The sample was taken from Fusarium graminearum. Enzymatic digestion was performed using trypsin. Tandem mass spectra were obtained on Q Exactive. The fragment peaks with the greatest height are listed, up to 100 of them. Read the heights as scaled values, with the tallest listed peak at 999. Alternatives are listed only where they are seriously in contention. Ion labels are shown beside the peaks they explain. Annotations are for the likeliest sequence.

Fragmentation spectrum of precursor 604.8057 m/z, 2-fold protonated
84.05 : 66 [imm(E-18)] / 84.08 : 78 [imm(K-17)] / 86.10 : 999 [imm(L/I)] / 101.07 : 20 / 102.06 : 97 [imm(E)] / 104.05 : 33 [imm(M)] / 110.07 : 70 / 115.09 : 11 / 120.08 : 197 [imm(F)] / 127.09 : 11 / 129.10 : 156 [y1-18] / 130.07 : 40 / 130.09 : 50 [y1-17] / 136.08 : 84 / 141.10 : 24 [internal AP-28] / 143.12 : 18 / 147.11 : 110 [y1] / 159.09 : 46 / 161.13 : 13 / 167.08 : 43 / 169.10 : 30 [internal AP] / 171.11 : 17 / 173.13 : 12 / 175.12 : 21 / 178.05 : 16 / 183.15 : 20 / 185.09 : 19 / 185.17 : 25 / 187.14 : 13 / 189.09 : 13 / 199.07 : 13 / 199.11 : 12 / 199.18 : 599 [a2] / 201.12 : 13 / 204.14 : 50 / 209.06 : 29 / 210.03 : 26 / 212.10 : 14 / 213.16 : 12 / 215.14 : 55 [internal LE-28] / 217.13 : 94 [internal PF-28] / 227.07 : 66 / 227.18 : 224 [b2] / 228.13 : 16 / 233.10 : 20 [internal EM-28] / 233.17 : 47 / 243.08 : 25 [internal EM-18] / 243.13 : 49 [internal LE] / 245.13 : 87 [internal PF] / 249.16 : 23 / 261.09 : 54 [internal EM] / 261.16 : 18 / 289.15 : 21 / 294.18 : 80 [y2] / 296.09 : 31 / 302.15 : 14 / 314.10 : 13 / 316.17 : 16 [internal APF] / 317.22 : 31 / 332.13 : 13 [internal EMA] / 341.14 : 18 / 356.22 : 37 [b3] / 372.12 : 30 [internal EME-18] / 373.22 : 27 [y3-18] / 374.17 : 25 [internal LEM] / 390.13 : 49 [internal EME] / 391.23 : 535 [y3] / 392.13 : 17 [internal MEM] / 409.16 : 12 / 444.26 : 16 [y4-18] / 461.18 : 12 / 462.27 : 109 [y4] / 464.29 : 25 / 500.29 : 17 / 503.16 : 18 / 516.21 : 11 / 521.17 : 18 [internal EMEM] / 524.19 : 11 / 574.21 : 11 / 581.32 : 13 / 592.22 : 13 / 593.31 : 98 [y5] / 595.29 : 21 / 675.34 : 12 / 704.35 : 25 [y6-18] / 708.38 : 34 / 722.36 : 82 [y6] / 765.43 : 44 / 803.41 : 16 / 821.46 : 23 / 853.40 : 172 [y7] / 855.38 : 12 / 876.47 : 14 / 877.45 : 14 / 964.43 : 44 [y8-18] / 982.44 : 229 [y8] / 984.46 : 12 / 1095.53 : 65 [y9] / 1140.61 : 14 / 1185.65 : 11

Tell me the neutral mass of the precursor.
Take the m/z, subtract 1.00728, multiply what remains by 2, and you get 1207.597 Da.

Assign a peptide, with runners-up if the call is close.
LLEMEMAPFK
P(correct): 99%

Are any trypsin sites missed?
No missed cleavages.